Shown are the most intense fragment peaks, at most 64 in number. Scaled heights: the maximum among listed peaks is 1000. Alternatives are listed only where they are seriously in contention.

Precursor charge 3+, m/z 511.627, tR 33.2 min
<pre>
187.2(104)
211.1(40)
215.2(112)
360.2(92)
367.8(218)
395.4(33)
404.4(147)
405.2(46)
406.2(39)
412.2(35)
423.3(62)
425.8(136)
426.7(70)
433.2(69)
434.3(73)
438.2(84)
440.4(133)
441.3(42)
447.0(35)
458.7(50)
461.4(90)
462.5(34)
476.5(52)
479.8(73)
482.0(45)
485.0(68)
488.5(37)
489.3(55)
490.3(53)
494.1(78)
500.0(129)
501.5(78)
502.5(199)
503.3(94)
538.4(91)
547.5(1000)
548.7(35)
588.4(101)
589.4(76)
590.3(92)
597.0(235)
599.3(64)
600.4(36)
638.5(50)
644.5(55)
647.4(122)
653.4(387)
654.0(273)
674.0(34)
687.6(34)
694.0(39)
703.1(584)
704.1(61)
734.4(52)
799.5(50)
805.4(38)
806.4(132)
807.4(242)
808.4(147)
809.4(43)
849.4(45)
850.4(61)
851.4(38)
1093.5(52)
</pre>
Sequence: KVLVPFDGSESAKR (confidence 0.99)
Formula: C68H113N19O21 | Matched intensity: 45% | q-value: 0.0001 | Measured neutral mass: 1531.859 Da | Stretches of unproven order: P5-F6, G8-S9, S11-R14
Ion assignments:
367.8: y7++
423.3: b4-NH3+
440.4: b4+
441.3: b4+ isotope
461.4: y4+
462.5: y4+ isotope
538.4: y10-H2O++
547.5: y10++
590.3: y5+
597.0: y11++
653.4: y12++
703.1: y13++
734.4: y7+
799.5: b7+
849.4: y8+
1093.5: y10+

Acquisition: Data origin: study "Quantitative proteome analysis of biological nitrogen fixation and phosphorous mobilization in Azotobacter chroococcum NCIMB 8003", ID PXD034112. Sample details: organism: Azotobacter chroococcum; strain: NCIMB 8003; material: cells. Proteins were digested with trypsin. The measurements used Orbitrap Fusion as the mass spectrometer and CID for fragmentation. Fragments were measured at unit resolution, so match them within 0.5 m/z.